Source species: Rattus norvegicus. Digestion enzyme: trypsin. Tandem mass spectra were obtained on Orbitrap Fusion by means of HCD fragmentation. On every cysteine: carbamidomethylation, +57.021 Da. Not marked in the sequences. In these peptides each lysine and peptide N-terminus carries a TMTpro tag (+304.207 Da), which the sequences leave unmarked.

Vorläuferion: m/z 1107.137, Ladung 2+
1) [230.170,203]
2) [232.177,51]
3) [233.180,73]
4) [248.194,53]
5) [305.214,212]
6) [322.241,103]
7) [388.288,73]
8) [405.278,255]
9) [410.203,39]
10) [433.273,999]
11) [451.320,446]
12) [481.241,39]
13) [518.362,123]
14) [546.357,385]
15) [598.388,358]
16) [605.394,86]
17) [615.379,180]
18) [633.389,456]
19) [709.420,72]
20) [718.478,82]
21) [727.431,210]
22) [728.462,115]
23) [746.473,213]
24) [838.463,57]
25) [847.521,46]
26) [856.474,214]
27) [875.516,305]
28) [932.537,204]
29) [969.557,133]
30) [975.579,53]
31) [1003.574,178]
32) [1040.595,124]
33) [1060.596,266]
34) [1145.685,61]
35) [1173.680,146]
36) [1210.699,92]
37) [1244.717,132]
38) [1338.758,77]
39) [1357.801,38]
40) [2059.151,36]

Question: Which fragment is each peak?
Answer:
whole tag: 305.21
a1+: 405.28
b1+: 433.27
y1+: 451.32
a2+: 518.36
b2+: 546.36
y2+: 598.39
a3+: 605.39
b3-H2O+: 615.38
b3+: 633.39
y3-H2O+: 709.42
a4+: 718.48
y3+: 727.43
b4-H2O+: 728.46
b4+: 746.47
y4-H2O+: 838.46
a5+: 847.52
y4+: 856.47
b5+: 875.52
b6+: 932.54
y5+: 969.56
a7+: 975.58
b7+: 1003.57
y6+: 1040.60
b8+: 1060.60
a9+: 1145.69
b9+: 1173.68
y8+: 1210.70
b10+: 1244.72
y10+: 1338.76
b11+: 1357.80

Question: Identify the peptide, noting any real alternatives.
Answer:
1) QLSLEGAGLAIEEFK [99%]

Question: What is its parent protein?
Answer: Synergin gamma (Synrg, Q9JKC9), residues 842 to 856.